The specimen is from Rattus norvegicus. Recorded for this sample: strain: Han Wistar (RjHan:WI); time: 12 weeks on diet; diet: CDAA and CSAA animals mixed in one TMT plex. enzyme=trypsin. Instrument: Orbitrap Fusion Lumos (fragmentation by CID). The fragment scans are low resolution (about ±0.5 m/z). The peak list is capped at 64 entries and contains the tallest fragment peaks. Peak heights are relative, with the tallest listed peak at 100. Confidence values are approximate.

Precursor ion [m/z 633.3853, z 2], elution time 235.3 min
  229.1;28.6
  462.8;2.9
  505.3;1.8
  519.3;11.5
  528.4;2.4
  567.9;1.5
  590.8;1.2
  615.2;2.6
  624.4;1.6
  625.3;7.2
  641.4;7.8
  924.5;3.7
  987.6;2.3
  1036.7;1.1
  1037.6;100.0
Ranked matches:
* [+229.1629]-NALLPEGIPL (confidence 90%)
PTMs: a TMT 6/10/11-plex tag on the N-terminus; Chemical formula: C56[13C]4H101N12[15N]O16; Intensity explained: 85%; Cleavages seen: 3 of 9; Taxon: Rattus norvegicus; Measured neutral mass: 1264.756 Da; Cleavage: one end was not made by the enzyme; Order not fixed by the main ion series: N1-L4, P5-G7, P9-L10
Identified fragments:
  229.1;28.6 (y2+)
  462.8;2.9 (?)
  505.3;1.8 (?)
  519.3;11.5 (?)
  528.4;2.4 (?)
  567.9;1.5 (?)
  590.8;1.2 (?)
  615.2;2.6 (?)
  624.4;1.6 (b4-NH3+)
  625.3;7.2 (y6+)
  641.4;7.8 (b4+)
  924.5;3.7 (b7+)
  987.6;2.3 (?)
  1036.7;1.1 (?)
  1037.6;100.0 (b8+)